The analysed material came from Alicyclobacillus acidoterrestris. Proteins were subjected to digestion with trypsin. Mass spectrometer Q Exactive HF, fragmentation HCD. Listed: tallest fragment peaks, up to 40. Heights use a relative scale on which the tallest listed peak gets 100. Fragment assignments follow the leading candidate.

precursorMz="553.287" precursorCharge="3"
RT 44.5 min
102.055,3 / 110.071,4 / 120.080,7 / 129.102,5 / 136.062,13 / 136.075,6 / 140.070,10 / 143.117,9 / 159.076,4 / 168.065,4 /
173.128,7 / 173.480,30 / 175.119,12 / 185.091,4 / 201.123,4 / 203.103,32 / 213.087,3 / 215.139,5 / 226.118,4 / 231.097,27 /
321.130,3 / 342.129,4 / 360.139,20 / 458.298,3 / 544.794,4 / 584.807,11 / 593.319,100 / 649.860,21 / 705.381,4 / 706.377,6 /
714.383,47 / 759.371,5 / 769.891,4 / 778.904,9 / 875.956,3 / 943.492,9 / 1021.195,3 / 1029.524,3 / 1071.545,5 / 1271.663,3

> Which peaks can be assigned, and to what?
y1 +R 175.119
y8 2+ 544.794
y9 2+ +P 593.319
y10 2+ +I 649.860
y11 2+ +E 714.383
y12 2+ +E 778.904
b2 +TE 231.097
b3 +E 360.139
y5-NH3 759.371
y7-NH3 943.492
y8-NH3 1071.545
y9-NH3 2+ 584.807
y11-H2O 2+ 705.381
y12-H2O 2+ 769.891
b2-H2O 213.087
b3-H2O 342.129
a2 203.103
internal PQ 226.118
Imm-E 102.055

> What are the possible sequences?
TEEIPQALWQRMR
Certainty: 99%
Other candidates: -

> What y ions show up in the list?
y1, y8, y9, y10, y11 and y12.

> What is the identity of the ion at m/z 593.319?
The ion y9 2+ gives the peak at m/z 593.319; it corresponds to the last 9 residues (PQALWQRMR), charge 2+.

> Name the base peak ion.
m/z: 593.319 | Ion: y9 2+ | Description: the last 9 residues (PQALWQRMR), charge 2+

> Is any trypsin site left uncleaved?
Yes; the enzyme missed 1, after R11.